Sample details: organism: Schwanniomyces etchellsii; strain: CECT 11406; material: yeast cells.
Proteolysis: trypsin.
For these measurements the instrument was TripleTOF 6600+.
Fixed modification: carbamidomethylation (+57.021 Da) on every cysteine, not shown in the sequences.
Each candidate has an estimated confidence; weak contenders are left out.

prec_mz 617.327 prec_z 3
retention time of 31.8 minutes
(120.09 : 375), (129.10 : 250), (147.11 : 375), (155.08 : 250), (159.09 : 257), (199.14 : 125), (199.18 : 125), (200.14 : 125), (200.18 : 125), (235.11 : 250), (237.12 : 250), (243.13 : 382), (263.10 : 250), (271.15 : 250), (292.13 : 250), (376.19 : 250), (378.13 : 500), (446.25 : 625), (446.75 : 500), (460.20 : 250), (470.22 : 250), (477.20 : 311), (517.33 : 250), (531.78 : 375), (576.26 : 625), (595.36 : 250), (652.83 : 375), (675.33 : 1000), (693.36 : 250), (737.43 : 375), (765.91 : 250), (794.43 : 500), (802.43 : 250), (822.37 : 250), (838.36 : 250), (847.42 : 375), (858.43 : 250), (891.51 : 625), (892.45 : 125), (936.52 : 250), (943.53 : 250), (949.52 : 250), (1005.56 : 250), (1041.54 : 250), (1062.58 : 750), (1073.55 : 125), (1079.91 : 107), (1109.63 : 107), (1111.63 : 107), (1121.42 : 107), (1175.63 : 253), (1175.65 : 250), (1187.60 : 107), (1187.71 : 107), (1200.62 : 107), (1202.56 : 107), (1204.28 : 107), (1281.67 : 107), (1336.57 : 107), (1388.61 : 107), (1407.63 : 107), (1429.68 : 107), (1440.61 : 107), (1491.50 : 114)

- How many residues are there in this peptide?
  Residues: 19.

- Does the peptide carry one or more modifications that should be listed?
  None.

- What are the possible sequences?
  DFDVVVIGGGPGGYVSAIK, 0.99

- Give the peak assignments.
  - y1, 147.11
- y5, 517.33
- y7, 737.43
- y8, 794.43
- y9, 891.51
- y9 2+, 446.25
- y12, 1062.58
- y12 2+, 531.78
- y13, 1175.65
- b2, 263.10
- b3, 378.13
- b4, 477.20
- b5, 576.26
- b6, 675.33
- y1-H2O, 129.10

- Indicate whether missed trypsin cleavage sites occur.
  Missed cleavages: none.

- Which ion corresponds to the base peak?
  The signal at m/z 675.33 corresponds to b6, namely the first 6 residues (DFDVVV), charge 1+.

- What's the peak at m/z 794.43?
  The m/z 794.43 peak is y8, meaning the last 8 residues (GGYVSAIK), charge 1+.